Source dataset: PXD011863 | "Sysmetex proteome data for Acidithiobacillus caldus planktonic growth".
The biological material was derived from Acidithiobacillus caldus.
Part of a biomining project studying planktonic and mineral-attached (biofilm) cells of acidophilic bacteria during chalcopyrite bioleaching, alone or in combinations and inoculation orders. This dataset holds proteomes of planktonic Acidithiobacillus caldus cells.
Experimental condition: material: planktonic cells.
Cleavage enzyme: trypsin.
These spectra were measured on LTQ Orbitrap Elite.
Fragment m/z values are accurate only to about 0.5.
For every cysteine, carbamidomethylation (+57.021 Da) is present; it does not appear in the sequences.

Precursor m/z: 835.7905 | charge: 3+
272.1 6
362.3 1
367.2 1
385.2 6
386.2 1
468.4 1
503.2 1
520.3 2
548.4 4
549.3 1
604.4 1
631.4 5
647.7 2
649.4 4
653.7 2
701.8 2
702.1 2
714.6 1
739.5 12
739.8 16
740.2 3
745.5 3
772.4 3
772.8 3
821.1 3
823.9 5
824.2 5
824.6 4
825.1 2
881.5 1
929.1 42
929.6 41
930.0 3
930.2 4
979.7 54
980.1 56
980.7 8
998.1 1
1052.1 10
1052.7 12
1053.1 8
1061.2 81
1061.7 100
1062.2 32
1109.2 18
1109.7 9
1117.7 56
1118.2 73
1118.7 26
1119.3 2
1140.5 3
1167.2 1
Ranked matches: {"DGVLYTPTLTSALEGITRDTILR": "90%"}
Modifications: none | Error: +0.4 ppm | Explained intensity: 40% | Residues the ladder does not order: D1-V3, P7-I21, L22-R23
Marked peaks: 272.1 b3 | 385.2 b4 | 386.2 b4 isotope | 548.4 b5 | 549.3 b5 isotope | 631.4 b6-H2O | 649.4 b6 | 739.5 y20-H2O^3 | 745.5 y20^3 | 821.1 y15-H2O^2 | 929.1 y17^2 | 979.7 y18^2 | 1052.1 y19-H2O^2 | 1061.2 y19^2 | 1109.7 b21^2 | 1117.7 y20^2